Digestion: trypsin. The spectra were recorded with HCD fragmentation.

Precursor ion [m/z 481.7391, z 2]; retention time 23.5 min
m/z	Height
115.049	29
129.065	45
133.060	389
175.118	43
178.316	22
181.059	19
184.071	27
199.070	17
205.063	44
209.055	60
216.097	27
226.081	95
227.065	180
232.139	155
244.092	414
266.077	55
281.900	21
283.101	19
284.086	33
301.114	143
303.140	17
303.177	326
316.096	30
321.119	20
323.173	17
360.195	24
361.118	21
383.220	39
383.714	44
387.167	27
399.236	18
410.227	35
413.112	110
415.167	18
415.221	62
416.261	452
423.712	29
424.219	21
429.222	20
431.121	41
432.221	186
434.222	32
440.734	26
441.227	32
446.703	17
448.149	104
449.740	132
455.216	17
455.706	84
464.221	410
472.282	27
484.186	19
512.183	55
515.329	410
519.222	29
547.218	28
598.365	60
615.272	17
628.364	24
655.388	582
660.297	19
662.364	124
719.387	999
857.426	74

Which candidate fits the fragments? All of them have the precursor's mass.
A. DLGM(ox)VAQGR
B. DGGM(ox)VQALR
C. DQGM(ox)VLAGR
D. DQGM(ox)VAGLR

The answer is C.

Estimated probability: 99%
Ions assigned: 129.065 int. AG; 175.118 y1; 205.063 int. GM(ox); 216.097 a2; 226.081 b2-H2O; 227.065 b2-NH3; 232.139 y2; 244.092 b2; 283.101 b3-H2O; 284.086 b3-NH3; 301.114 b3; 303.177 y3; 323.173 y6-NH3++; 360.195 y7++; 399.236 y4-NH3; 416.261 y4; 424.219 y8++; 431.121 b4-NH3; 448.149 b4; 449.740 parent-CH4SO++; 515.329 y5; 519.222 a5; 547.218 b5; 598.365 y6-CH4SO; 655.388 y7-CH4SO; 660.297 b6; 662.364 y6; 719.387 y7